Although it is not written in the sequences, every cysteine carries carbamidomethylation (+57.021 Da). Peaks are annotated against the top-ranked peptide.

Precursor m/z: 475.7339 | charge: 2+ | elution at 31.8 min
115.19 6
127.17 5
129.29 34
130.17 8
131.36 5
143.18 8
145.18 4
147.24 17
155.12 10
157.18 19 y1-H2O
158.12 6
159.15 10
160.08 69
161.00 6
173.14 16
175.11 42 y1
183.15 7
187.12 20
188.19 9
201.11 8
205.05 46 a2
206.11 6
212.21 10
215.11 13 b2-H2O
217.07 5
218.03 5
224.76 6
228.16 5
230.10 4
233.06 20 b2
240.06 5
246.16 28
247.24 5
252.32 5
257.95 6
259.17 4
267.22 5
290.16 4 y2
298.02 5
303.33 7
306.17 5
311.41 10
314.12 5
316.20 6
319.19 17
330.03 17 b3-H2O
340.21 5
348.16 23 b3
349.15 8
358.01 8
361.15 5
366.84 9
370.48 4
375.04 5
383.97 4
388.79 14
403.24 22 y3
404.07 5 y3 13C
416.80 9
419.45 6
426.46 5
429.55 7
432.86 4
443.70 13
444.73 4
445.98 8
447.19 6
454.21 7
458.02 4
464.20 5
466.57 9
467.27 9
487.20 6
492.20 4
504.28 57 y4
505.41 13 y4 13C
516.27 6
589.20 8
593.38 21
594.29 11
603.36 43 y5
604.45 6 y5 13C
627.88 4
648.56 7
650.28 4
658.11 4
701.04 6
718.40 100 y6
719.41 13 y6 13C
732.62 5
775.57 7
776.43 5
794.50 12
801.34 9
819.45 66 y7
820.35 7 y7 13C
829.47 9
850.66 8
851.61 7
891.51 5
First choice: MTDVTLDR [near certain, 99%]
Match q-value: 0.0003
Source protein: 3-isopropylmalate dehydratase large subunit (leuC, B7KRK4)
Taxon: Methylorubrum extorquens
Residues whose order the peaks leave open: none

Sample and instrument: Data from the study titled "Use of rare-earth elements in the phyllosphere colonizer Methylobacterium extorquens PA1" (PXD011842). Organism(s): Methylorubrum extorquens PA1. The sample: strain: PA1; material: bacterial cells. The proteins underwent trypsin digestion. Instrument and fragmentation method: Orbitrap Fusion, HCD. Low-resolution MS/MS; allow 0.5 m/z on fragment masses.